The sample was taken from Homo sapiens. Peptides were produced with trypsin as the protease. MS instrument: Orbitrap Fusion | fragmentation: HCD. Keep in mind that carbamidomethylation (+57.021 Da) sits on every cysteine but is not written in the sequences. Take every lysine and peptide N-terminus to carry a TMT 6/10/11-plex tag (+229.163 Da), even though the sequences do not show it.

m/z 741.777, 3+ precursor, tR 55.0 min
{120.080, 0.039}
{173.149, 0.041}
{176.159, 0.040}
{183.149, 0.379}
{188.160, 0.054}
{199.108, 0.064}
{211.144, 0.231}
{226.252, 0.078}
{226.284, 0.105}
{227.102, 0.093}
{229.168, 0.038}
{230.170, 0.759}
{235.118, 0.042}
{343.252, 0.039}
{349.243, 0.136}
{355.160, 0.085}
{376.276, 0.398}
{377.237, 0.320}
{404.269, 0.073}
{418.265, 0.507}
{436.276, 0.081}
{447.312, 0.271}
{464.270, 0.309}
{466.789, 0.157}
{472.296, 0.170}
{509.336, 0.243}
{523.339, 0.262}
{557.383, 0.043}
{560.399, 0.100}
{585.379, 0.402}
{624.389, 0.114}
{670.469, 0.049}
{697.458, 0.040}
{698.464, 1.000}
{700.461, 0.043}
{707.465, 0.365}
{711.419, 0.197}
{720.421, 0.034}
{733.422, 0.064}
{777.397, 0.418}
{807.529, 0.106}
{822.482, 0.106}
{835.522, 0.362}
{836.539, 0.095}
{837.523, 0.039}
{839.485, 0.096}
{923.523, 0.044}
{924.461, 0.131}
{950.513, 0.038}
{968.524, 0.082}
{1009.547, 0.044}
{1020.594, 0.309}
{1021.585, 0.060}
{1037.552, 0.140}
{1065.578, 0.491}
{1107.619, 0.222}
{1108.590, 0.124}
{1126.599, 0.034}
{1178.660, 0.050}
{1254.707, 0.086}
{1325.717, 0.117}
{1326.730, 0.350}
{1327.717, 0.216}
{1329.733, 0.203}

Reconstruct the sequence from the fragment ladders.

A precursor at m/z 741.777 with charge 3+ means a neutral mass of 2222.309 Da.

Here is the y series, read from the C-terminus and starting from water plus a proton (19.018):
y1 376.276: +357.258 = K(+229.16)
y2 523.339: +147.063 = F
y3 624.389: +101.050 = T
y4 711.419: +87.030 = S
y5 839.485: +128.066 = Q
y6 968.524: +129.039 = E
y7 1065.578: +97.054 = P
y8 1178.660: +113.082 = L/I
Going from the last y ion to the whole peptide (MH+): 1044.66 = residues left unassigned

The b series goes from the N-terminus, and its starting value is a proton (1.007):
b1 343.252: +342.245 = L/I with the terminal +229.16
b2 472.296: +129.044 = E
b3 585.379: +113.083 = L/I
b4 698.464: +113.085 = L/I
b5 835.522: +137.058 = H

The complement of y 1178.660 lies 210.14 from b 835.522: perhaps L/I + P (order unknown)

These singly charged ions give only part of the sequence: LELLH{210.14}LPEQSTFK. L = Leu or Ile.

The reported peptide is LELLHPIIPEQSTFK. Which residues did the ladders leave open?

Gap 210.14 -> PI (210.137)
Peptide mass: 2222.308 Da (calculated).

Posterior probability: 99%
Ions assigned: 120.080 is imm. F, 230.170 is cleaved tag, 343.252 is b1, 355.160 is int(PEQ), 376.276 is y1, 418.265 is b5++, 466.789 is b6++, 472.296 is b2, 523.339 is y2, 557.383 is a3, 585.379 is b3, 624.389 is y3, 670.469 is a4, 698.464 is b4, 711.419 is y4, 807.529 is a5, 835.522 is b5, 839.485 is y5, 950.513 is y6-H2O, 968.524 is y6, 1065.578 is y7, 1178.660 is y8